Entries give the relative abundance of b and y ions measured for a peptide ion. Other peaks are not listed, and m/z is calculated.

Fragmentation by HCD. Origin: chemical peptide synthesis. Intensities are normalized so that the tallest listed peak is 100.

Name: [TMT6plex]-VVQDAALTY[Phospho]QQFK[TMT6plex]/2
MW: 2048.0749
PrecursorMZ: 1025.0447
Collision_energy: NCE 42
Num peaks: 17
329.239 100 b1
376.276 47 y1
428.307 42 b2
523.344 30 y2
556.366 17 b3
651.403 16 y3
671.393 70 b4
742.430 29 b5
779.461 9 y4
813.467 33 b6
926.551 13 b7
1022.491 3 y5
1027.599 5 b8
1123.539 4 y6
1236.623 2 y7
1307.660 1 y8
1378.697 2 y9

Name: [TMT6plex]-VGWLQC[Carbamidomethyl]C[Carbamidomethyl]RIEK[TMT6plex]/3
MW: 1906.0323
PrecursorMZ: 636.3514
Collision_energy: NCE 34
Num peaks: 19
329.239 63 b1
376.276 88 y1
386.260 24 b2
387.755 10 y4^2
467.771 11 y5^2
505.318 68 y2
547.786 10 y6^2
572.339 50 b3
611.815 15 y7^2
618.402 57 y3
645.326 32 b8^2
668.357 24 y8^2
685.423 48 b4
701.868 3 b9^2
761.397 13 y9^2
766.389 15 b10^2
789.908 100 y10^2
813.482 30 b5
973.513 7 b6

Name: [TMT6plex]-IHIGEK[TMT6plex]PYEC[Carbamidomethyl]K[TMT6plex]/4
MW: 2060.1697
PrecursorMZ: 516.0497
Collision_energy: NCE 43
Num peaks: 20
240.660 19 b2^2
297.202 4 b3^2
325.713 14 b4^2
343.254 74 b1
376.276 28 y1
379.578 9 b6^3
390.234 9 b5^2
411.929 1 b7^3
463.236 1 y5^2
480.313 100 b2
536.306 33 y2
568.863 11 b6^2
593.397 4 b3
641.865 5 y6^2
650.419 3 b4
665.349 22 y3
734.897 11 y8^2
779.461 5 b5
828.412 12 y4
925.465 15 y5

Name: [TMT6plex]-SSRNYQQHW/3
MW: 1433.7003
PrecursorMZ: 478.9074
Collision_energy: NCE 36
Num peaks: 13
205.097 17 y1
280.671 10 b3^2
317.202 3 b1
337.693 16 b4^2
342.156 18 y2
404.234 6 b2
419.224 17 b5^2
483.254 79 b6^2
547.283 100 b7^2
615.812 15 b8^2
837.442 6 b5
965.500 28 b6
1093.559 22 b7

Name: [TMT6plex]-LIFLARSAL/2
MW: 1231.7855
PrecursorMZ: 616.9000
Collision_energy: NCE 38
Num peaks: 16
132.102 13 y1
203.139 14 y2
290.171 5 y3
343.254 100 b1
446.272 9 y4
456.338 58 b2
472.318 63 b6^2
515.834 21 b7^2
517.309 16 y5
551.353 21 b8^2
603.407 74 b3
630.393 17 y6
716.491 62 b4
777.462 54 y7
787.528 27 b5
890.546 63 y8